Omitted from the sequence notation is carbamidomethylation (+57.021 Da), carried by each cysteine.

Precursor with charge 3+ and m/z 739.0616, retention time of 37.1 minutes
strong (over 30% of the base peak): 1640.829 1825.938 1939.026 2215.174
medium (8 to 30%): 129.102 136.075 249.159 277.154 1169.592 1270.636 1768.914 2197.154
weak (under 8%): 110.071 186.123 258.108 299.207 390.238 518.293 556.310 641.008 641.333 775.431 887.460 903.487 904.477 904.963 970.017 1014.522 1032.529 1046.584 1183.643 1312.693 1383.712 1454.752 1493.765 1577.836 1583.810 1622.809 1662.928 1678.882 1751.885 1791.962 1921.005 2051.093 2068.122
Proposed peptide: YILGKGEALTHEQKERLTE
Estimated probability: 99%
Formula: C97H159N27O32
Calculated mass: 2214.1644 Da
Backbone bonds with an ion: 14 of 18
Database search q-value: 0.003
Order not fixed by the main ion series: Y1-I2, K14-E15, R16-T18
Explained peaks: {"518.293": "y4", "775.431": "y6", "903.487": "y7", "1032.529": "y8", "1169.592": "y9", "1270.636": "y10", "1383.712": "y11", "1454.752": "y12", "1583.810": "y13", "1640.829": "y14", "1768.914": "y15", "1825.938": "y16", "1939.026": "y17", "970.017": "y17^2+", "277.154": "b2", "390.238": "b3", "1046.584": "b10", "1183.643": "b11", "1312.693": "b12", "2068.122": "b18", "1014.522": "y8-18", "1622.809": "y14-18", "1751.885": "y15-17", "904.477": "y16-18^2+", "904.963": "y16-17^2+", "1921.005": "y17-18", "2051.093": "b18-17", "249.159": "a2", "2215.174": "precursor", "186.123": "int. GK", "258.108": "int. EQ", "299.207": "int. LGK", "110.071": "H immonium", "136.075": "Y immonium"}

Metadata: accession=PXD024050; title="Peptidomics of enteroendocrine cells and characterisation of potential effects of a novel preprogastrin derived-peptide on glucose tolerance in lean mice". Species: Mus musculus. Digestion protocol: none (no protease). Data acquired on Q Exactive.